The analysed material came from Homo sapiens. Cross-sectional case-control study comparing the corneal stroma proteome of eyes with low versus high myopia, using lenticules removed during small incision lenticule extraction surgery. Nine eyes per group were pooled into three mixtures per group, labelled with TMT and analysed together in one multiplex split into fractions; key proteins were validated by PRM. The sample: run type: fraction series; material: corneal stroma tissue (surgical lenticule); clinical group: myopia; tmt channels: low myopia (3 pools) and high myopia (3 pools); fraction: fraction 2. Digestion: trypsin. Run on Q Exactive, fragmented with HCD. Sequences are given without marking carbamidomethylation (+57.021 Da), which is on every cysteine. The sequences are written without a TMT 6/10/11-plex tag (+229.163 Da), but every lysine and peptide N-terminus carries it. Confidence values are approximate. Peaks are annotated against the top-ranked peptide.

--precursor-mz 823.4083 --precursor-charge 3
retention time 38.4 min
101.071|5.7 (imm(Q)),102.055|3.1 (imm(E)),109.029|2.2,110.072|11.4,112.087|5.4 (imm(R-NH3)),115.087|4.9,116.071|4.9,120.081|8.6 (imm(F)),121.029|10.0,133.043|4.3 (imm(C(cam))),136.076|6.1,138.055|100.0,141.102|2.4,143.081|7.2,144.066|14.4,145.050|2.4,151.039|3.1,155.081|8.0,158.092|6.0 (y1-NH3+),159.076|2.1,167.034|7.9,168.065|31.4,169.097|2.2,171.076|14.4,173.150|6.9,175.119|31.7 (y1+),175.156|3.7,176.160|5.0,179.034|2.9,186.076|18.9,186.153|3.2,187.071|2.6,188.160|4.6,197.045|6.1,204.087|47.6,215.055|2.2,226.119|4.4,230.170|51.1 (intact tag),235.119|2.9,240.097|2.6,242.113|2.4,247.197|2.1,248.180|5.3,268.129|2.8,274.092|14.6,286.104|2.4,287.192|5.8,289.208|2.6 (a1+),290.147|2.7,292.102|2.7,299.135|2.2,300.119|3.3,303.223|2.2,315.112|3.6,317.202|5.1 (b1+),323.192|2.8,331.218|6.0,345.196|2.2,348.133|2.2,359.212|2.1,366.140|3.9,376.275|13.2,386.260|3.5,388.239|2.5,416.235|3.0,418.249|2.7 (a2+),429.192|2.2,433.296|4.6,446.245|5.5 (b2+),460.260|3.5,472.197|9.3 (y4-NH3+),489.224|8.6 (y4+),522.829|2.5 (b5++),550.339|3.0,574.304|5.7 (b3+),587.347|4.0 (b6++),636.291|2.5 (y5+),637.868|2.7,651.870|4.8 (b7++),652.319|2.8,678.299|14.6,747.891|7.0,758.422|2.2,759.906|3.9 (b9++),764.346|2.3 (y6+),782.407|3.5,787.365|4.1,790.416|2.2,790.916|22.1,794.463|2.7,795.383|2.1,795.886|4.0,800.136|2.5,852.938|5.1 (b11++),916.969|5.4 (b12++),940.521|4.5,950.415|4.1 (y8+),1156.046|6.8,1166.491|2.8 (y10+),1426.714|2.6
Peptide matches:
  SEQLKEESEGEQFPGCR, probability 99%
Molecular formula: C98[13C]8H168N26[15N]2O37S
Share of listed intensity explained: 26%
Cleavages seen: 11 of 16
Source protein: Spondin-1 (SPON1, Q9HCB6)
Precursor neutral mass: 2467.203 Da
Order taken from the database: L4-K5, S8-E9, G10-E11, P14-C16